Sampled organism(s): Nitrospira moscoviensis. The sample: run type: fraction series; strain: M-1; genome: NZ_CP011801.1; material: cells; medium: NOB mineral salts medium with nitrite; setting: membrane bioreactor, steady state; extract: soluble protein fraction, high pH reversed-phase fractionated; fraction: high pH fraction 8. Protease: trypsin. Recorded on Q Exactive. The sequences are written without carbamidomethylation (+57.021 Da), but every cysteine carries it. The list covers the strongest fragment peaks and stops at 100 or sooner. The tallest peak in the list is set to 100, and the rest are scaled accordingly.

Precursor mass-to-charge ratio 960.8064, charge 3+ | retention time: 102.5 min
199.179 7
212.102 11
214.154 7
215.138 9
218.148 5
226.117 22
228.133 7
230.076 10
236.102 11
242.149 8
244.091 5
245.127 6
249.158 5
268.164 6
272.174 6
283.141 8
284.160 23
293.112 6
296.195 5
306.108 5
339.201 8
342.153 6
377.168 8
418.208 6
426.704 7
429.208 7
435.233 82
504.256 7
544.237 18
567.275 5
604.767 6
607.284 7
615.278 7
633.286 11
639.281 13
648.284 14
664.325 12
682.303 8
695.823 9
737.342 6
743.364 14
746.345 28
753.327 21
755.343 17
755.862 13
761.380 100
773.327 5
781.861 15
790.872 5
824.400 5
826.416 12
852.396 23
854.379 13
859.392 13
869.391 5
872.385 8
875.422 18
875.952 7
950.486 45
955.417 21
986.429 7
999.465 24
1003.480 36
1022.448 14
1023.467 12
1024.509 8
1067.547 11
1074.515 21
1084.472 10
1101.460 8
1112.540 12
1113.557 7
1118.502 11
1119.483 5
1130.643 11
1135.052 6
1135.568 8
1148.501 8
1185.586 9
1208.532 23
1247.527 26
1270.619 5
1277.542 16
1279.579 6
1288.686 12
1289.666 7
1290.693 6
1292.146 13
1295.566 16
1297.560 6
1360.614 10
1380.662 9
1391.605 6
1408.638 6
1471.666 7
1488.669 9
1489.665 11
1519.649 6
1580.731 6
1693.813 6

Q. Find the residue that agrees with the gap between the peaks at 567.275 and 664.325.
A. The spacing of 97.050 matches proline (P), whose residue mass is 97.053.

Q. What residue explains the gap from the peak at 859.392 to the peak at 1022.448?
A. Between the peaks lies a gap of 163.056, matching tyrosine (Y), for which the residue mass is 163.063.

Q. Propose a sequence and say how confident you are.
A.
1) EAFRPEEYWSITALLAGANPPSFDAK	almost certain

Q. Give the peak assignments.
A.
218.148,y2
567.275,y5
664.325,y6
761.380,y7
875.422,y8
1003.480,y10
1074.515,y11
504.256,b4
859.392,b7
1022.448,b8
1208.532,b9
604.767,b9++
1295.566,b10
648.284,b10++
1408.638,b11
755.343,b12++
1580.731,b13
790.872,b13++
1693.813,b14
743.364,y7-H2O
429.208,y8-H2O++
1277.542,b10-H2O
639.281,b10-H2O++
1391.605,b11-NH3
695.823,b11-H2O++
746.345,b12-H2O++
781.861,b13-H2O++
242.149,internal-LAG
283.141,internal-ANP
544.237,internal-PPSFD
615.278,internal-PPSFDA

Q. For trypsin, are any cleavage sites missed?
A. No missed sites.

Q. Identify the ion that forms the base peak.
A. m/z 761.380 is identified as y7, representing the last 7 residues (PPSFDAK), charge 1+.

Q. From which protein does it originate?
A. DNA topoisomerase 1 (topA, A0A0K2G8P4), residues 189 to 214.